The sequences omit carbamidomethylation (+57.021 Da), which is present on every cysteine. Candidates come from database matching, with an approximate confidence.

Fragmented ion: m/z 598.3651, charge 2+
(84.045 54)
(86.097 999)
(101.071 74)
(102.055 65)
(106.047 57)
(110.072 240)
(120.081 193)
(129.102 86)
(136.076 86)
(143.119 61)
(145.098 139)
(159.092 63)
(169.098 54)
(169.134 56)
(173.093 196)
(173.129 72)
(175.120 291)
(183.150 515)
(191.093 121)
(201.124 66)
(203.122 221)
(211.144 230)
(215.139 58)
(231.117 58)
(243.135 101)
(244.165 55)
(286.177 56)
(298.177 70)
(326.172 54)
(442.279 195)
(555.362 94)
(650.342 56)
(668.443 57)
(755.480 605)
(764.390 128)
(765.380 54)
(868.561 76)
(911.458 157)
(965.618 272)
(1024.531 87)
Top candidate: MVPISLLPLGR
ID confidence: high
Formula: C55H98N14O13S; Monoisotopic mass: 1194.7159 Da; Mass error: -0.2 ppm; Intensity explained: 62%; Bond coverage: 7 of 10; Source protein: Inner membrane protein YccF (yccF, A0ABY3Z418); Organism: Streptomyces rimosus; Residues the ladder does not order: M1-V2, P8-G10
Identified fragments:
  86.097 imm(L/I)
  173.129 internal IS-CO
  175.120 y1+
  183.150 internal PI-CO
  201.124 internal IS
  203.122 a2+
  211.144 internal PI
  231.117 b2+
  298.177 internal PIS
  442.279 y4+
  555.362 y5+
  668.443 y6+
  755.480 y7+
  868.561 y8+
  965.618 y9+

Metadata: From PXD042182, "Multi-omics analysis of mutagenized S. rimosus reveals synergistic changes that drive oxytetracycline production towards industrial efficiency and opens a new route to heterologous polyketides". This one is from Streptomyces rimosus subsp. rimosus. Sample details: material: cells. Digested with trypsin. The mass spectrometer was Q Exactive HF. Processing: isotope clusters collapsed and converted to charge 1; other peaks left as measured.